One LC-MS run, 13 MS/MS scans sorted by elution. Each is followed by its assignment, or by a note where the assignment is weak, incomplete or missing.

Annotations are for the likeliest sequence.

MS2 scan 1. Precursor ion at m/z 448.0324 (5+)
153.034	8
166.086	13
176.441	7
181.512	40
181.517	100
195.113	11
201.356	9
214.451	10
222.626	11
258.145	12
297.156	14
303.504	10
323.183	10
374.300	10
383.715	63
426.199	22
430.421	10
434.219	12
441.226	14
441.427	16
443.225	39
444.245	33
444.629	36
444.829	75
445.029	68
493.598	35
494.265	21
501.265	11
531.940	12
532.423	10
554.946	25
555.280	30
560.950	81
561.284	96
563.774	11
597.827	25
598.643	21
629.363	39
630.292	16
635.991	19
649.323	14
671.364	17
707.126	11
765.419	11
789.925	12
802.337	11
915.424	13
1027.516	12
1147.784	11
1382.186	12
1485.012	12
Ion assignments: 444.245: y4, 222.626: y4++, 629.363: y6, 383.715: y7++, 597.827: y11++, 671.364: y12++, 493.598: y13+++, 531.940: y14+++, 560.950: y15+++, 598.643: y16+++, 443.225: b4, 258.145: y2-H2O, 297.156: b3-NH3, 426.199: b4-NH3, 444.629: parent-NH3^5, 323.183: internal-HGK, 444.829: parent-NH3^5 iso1, 445.029: parent-NH3^5 iso2, 561.284: y15+++ iso1
Best candidate: KANELSDHFSEVLHGKPAEK (prob. 90%)
Monoisotopic mass: 2235.1284 Da
Precursor mass error: -1.2 ppm
Cleavages seen: 9 of 19
Organism: Chlamydomonas reinhardtii

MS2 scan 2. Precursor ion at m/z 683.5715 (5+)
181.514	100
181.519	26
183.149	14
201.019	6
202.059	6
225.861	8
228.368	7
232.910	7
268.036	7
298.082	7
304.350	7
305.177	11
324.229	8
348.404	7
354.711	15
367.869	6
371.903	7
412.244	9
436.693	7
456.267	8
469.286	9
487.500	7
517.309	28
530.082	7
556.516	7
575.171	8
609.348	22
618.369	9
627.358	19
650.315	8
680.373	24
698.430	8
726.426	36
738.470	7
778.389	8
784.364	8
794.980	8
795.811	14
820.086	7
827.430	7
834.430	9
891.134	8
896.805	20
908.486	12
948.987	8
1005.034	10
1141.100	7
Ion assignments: 517.309: y4, 680.373: y5, 908.486: y7, 896.805: y25+++, 469.286: b5, 627.358: b7, 726.426: b8, 412.244: b9++, 609.348: b7-H2O, 305.177: b7-H2O++, 354.711: b8-H2O++, 698.430: a8, 324.229: internal-PIL
Best candidate: RAAAVASVPILNAGDGPGQHPTQALLDLYTIQR (prob. 60%)

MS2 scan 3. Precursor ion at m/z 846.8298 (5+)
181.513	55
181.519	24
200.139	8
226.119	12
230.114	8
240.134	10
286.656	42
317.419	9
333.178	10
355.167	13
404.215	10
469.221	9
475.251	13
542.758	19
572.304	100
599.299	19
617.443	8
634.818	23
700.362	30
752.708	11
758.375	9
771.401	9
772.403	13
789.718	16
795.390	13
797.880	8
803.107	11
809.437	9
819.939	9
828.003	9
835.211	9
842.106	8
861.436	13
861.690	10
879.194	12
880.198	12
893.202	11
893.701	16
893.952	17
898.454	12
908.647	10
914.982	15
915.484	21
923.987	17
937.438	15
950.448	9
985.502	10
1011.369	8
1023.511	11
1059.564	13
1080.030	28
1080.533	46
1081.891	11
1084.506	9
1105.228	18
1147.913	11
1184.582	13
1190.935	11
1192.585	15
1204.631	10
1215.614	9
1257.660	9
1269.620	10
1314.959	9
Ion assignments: 333.178: y3, 404.215: y4, 475.251: y5, 572.304: y6, 286.656: y6++, 700.362: y8, 771.401: y9, 923.987: y20++, 355.167: b6++, 937.438: b8, 469.221: b8++, 1084.506: b9, 542.758: b9++, 599.299: b10++, 634.818: b11++, 797.880: b13++, 1080.030: b18++, 752.708: b19+++, 1192.585: b20++, 795.390: b20+++, 809.437: y18-H2O++, 914.982: y20-H2O++, 200.139: internal-AK, 226.119: internal-PQ, 240.134: internal-APA, 915.484: y20-H2O++ iso1, 1080.533: b18++ iso1
Best candidate: ERPDNPVEFLAYYLLSHNPQPNTKPLPAGAEAGAPAAKAD (prob. 90%)
Monoisotopic mass: 4229.1182 Da
Precursor mass error: -1.3 ppm
Cleavages seen: 15 of 39
Organism: Chlamydomonas reinhardtii

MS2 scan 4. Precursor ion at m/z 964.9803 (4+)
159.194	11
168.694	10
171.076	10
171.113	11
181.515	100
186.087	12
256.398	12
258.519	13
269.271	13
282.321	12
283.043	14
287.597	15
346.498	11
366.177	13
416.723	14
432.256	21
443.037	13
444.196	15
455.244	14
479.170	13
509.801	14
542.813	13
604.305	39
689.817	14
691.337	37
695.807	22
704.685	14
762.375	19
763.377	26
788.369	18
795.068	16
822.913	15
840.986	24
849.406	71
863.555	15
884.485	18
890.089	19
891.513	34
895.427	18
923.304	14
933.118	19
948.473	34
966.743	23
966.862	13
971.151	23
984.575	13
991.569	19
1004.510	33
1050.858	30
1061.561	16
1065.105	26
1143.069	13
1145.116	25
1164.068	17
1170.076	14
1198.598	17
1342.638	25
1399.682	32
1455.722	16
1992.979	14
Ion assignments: 432.256: y4, 604.305: y6, 691.337: y7, 762.375: y8, 849.406: y9, 948.473: y10, 1061.561: y11
Best candidate: ESGQPVAELTGHMDKVLSTQFSPDGALLVSASGDGSLR (prob. 60%)

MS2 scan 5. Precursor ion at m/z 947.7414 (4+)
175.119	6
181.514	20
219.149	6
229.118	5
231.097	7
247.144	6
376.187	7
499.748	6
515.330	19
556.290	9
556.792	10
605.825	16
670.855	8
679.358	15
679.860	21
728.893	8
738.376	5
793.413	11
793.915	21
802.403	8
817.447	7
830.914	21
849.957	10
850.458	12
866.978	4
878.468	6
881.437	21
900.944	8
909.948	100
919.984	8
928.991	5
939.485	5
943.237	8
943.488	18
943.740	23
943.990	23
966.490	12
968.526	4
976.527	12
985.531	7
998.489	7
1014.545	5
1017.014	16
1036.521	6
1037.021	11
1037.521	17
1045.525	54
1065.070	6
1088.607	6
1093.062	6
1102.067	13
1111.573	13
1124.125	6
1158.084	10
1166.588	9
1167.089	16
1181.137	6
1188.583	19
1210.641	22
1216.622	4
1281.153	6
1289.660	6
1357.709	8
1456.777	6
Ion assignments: 175.119: y1, 515.330: y5, 738.376: y13++, 802.403: y14++, 830.914: y15++, 881.437: y16++, 909.948: y17++, 966.490: y18++, 1017.014: y19++, 1045.525: y20++, 1102.067: y21++, 1166.588: y22++, 1289.660: y24++, 998.489: b10, 499.748: b10++, 1111.573: b11, 556.290: b11++, 1210.641: b12, 605.825: b12++, 1357.709: b13, 679.358: b13++, 1456.777: b14, 728.893: b14++, 793.413: b15++, 849.957: b16++, 878.468: b17++, 928.991: b18++, 985.531: b19++, 900.944: y17-H2O++, 1036.521: y20-H2O++, 1037.021: y20-NH3++, 1158.084: y22-NH3++, 1281.153: y24-NH3++, 919.984: b18-H2O++, 976.527: b19-H2O++, 943.237: parent-H2O++++, 943.488: parent-NH3++++, 219.149: internal-VF-CO, 229.118: internal-DL, 247.144: internal-VF, 376.187: internal-FVE, 556.792: b11++ iso1, 679.860: b13++ iso1, 793.915: b15++ iso1, 850.458: b16++ iso1, 943.740: parent-NH3++++ iso1, 943.990: parent-NH3++++ iso2, 1037.521: y20-NH3++ iso1, 1167.089: y22++ iso1
Best candidate: TARPLGTGEDLVFVELGTLGTGQC[+57.0215]FGEVRPDGIAVR (prob. 90%)
Monoisotopic mass: 3786.9363 Da
Precursor mass error: +0.0 ppm
Cleavages seen: 16 of 35
Organism: Chlamydomonas reinhardtii

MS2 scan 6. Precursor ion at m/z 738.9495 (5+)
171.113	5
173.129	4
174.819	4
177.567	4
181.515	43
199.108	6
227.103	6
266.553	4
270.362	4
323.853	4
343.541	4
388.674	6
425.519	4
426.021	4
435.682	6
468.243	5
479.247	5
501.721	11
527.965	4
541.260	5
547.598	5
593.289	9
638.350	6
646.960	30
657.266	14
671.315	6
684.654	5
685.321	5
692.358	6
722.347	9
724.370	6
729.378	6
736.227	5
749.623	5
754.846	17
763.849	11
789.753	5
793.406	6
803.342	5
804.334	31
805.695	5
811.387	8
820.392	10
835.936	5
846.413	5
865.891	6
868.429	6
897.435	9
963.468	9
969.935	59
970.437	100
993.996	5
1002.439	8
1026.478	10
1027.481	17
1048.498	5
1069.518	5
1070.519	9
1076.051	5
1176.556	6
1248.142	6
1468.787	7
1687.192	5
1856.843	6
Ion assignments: 479.247: y5, 593.289: y6, 692.358: y7, 793.406: y8, 1069.518: y10, 969.935: y17++, 646.960: y17+++, 1026.478: y18++, 684.654: y18+++, 722.347: y19+++, 657.266: b6, 804.334: b7, 1002.439: b9, 501.721: b9++, 671.315: b12++, 763.849: b14++, 820.392: b15++, 754.846: b14-H2O++, 811.387: b15-H2O++, 868.429: b16-NH3++, 171.113: internal-GI, 199.108: internal-PT, 227.103: internal-PE, 468.243: internal-PELQ, 638.350: internal-PELQGI, 970.437: y17++ iso1
Best candidate: THTMEGFPTPELQGIIPNC[+57.0215]FDHVFETVNSSTGK (prob. 90%)
Monoisotopic mass: 3689.7130 Da
Precursor mass error: -0.5 ppm
Cleavages seen: 12 of 32

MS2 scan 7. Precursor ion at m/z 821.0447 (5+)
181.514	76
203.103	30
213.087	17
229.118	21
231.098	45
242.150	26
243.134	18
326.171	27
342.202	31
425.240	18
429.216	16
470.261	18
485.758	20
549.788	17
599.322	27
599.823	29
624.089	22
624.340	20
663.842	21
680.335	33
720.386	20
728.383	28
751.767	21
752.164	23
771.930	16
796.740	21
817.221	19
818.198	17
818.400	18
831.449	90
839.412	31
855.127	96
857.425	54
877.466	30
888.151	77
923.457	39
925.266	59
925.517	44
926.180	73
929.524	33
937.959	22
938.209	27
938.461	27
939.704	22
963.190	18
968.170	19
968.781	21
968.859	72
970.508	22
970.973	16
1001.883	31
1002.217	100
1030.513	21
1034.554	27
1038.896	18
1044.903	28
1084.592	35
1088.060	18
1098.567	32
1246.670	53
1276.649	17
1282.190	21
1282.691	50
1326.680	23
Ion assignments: 929.524: y8, 877.466: y17++, 1034.554: y19++, 1246.670: y23++, 831.449: y23+++, 1282.190: y24++, 855.127: y24+++, 888.151: y25+++, 968.859: y27+++, 1001.883: y28+++, 231.098: b2, 728.383: b7, 857.425: b8, 970.508: b9, 1098.567: b10, 1326.680: b12, 213.087: b2-H2O, 839.412: b8-H2O, 203.103: a2, 326.171: internal-PDI, 342.202: internal-VEL, 425.240: internal-PDIV, 470.261: internal-EIQV, 1002.217: y28+++ iso1, 1282.691: y24++ iso1
Best candidate: TESSPLLEIQVELVAPDIVWKPDLGEGGAKPGLRDMIK (prob. 90%)
Monoisotopic mass: 4100.1868 Da
Precursor mass error: +0.1 ppm
Cleavages seen: 13 of 37

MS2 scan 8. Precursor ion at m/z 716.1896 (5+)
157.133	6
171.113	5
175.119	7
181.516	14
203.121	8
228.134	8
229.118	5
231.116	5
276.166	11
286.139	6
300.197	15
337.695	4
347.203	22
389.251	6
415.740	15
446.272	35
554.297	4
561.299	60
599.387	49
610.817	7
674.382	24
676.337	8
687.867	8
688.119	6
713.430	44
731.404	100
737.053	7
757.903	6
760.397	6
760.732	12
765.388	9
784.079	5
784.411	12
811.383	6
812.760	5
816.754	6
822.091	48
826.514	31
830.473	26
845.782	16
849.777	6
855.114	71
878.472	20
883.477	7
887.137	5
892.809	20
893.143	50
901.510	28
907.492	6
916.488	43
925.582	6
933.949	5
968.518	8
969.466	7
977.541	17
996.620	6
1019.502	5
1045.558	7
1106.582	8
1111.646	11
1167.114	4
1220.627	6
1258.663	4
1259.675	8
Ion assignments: 175.119: y1, 276.166: y2, 347.203: y3, 446.272: y4, 561.299: y5, 674.382: y6, 337.695: y6++, 731.404: y7, 830.473: y8, 415.740: y8++, 901.510: y9, 231.116: b2, 757.903: b14++, 760.397: b22+++, 784.079: b23+++, 822.091: b24+++, 855.114: b25+++, 892.809: b26+++, 916.488: b27+++, 968.518: b29+++, 203.121: a2, 171.113: internal-GL, 228.134: internal-LN, 229.118: internal-EV, 286.139: internal-EVG, 760.732: b22+++ iso1, 784.411: b23+++ iso1, 893.143: b26+++ iso1
Best candidate: MVSALNREVGSLKEGLDTVAHAANVLAVGLDVATR (prob. 90%)
Monoisotopic mass: 3575.9094 Da
Precursor mass error: +0.6 ppm
Cleavages seen: 15 of 34
Organism: Chlamydomonas reinhardtii

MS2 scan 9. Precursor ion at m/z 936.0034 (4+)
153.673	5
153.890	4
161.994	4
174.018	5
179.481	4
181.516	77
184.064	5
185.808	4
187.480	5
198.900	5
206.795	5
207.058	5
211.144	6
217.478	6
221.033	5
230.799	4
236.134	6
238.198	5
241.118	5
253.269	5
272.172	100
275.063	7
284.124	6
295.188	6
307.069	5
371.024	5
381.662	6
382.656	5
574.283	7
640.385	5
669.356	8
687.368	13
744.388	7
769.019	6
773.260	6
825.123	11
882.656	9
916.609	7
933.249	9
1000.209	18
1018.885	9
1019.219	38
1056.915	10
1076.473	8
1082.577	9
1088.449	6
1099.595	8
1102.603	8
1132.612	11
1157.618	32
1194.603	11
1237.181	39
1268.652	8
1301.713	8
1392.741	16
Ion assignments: 272.172: y2, 1082.577: y20++, 1237.181: y23++, 825.123: y23+++, 1018.885: y29+++, 574.283: b6, 687.368: b7, 744.388: b8, 1268.652: b13, 669.356: b7-H2O, 284.124: internal-PAD
Best candidate: ATSSVQLGPADIQPLVDDAVVFANQHGLVVALKDPR (prob. 60%)

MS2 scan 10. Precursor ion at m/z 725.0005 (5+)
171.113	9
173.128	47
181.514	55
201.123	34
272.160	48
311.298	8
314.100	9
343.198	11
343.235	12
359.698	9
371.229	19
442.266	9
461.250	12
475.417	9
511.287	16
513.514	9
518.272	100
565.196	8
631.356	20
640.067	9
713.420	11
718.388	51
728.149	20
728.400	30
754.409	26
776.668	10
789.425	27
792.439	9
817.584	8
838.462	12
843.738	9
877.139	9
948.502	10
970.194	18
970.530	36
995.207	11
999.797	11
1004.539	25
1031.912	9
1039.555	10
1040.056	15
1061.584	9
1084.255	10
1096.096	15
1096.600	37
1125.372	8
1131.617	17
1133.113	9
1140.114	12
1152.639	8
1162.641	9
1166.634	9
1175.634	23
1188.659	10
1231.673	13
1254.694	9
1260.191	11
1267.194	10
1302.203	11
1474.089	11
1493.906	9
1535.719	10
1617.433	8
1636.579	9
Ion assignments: 461.250: y4, 518.272: y5, 631.356: y6, 718.388: y7, 359.698: y7++, 789.425: y8, 970.194: y28+++, 1084.255: y32+++, 201.123: b2, 272.160: b3, 371.229: b4, 713.420: b8, 1260.191: b25++, 511.287: b6-H2O, 173.128: a2, 343.235: a4, 343.198: internal-SALA, 970.530: y28+++ iso1
Best candidate: TVAVSALAPALDLTVRPAAEDRVAMSLLASLGGWAK (prob. 90%)
Monoisotopic mass: 3619.9760 Da
Precursor mass error: -2.7 ppm
Cleavages seen: 10 of 35
Organism: Chlamydomonas reinhardtii

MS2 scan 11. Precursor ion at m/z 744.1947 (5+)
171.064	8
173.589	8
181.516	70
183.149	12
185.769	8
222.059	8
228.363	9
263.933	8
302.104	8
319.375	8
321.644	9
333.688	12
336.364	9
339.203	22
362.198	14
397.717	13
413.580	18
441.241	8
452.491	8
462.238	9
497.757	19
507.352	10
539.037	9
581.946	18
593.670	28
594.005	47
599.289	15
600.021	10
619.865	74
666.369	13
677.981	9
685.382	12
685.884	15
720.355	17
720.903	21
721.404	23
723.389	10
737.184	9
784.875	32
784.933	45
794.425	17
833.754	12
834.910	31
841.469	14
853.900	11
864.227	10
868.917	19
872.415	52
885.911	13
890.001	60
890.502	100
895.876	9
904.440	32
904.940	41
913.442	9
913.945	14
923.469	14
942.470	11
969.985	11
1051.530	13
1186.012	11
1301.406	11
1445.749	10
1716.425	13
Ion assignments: 619.865: y11++, 413.580: y11+++, 685.382: y12++, 720.903: y13++, 784.933: y14++, 841.469: y15++, 890.001: y16++, 593.670: y16+++, 599.289: b11++, 720.355: b13++, 784.875: b14++, 913.442: b17++, 969.985: b18++, 868.917: b16-H2O++, 904.440: b17-H2O++, 339.203: internal-PLQ, 594.005: y16+++ iso1, 685.884: y12++ iso1, 721.404: y13++ iso1, 890.502: y16++ iso1, 904.940: b17-H2O++ iso1, 913.945: b17++ iso1
Best candidate: TGPGDEELRELLEEVSAIPLQAMPVAPTRTEVLR (prob. 90%)
Monoisotopic mass: 3715.9455 Da
Precursor mass error: -2.2 ppm
Cleavages seen: 10 of 33
Organism: Chlamydomonas reinhardtii

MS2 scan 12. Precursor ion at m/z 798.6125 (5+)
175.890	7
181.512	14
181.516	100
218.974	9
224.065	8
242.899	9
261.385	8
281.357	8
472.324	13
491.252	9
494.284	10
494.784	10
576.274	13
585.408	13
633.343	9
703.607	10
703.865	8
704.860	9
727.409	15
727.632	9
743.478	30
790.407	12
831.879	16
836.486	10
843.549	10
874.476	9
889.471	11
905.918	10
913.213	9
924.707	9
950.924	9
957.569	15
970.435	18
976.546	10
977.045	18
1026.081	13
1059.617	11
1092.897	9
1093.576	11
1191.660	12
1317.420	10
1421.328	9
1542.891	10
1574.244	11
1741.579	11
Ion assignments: 472.324: y4, 585.408: y5, 743.478: y7, 957.569: y9, 727.409: b7, 874.476: b8, 494.284: b9++, 1574.244: b28++, 494.784: b9++ iso1
Best candidate: IRDVGSVFLAEELEGLQELNLDNNMMTDVSALALLR (prob. 60%)

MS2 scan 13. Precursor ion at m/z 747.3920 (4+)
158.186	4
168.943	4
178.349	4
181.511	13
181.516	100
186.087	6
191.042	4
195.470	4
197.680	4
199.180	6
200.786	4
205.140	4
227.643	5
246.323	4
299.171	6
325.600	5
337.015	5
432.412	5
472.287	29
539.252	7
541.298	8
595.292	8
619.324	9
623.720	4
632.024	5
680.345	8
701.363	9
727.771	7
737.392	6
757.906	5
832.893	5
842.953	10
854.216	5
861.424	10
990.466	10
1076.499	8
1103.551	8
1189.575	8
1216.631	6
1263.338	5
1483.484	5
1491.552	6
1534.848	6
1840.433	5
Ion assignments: 472.287: y4, 619.324: y5, 861.424: y7, 990.466: y8, 1103.551: y9, 1216.631: y10, 701.363: y12++, 757.906: y13++, 842.953: y15++, 541.298: b5, 1076.499: b10, 1189.575: b11, 227.643: y4-H2O++, 199.180: a2, 299.171: internal-LNA
Best candidate: LLNAETTADM[+15.9949]LLGLLGQLLENQM[+15.9949]PSLR (prob. 55%); ILNAETTADM[+15.9949]LLGLLGQLLENQM[+15.9949]PSLR (prob. 30%)
Leucine and isoleucine cannot be told apart here.

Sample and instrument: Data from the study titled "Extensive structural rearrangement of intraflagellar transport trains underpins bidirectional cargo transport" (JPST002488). Taxon: Chlamydomonas reinhardtii. Experimental condition: strain: CC-4422 (dhc1b-3, mt+); genotype: dhc1b-3 temperature-sensitive dynein-2 heavy chain mutant; material: cilia; treatment: 34 °C for 10 hours, in situ DSSO cross-linking; medium: Tris-acetate-phosphate (TAP); extract: DSSO cross-linked peptides, size exclusion chromatography fraction; fraction: SEC B2. Proteolysis was carried out with trypsin. Analysis was carried out on Orbitrap Eclipse.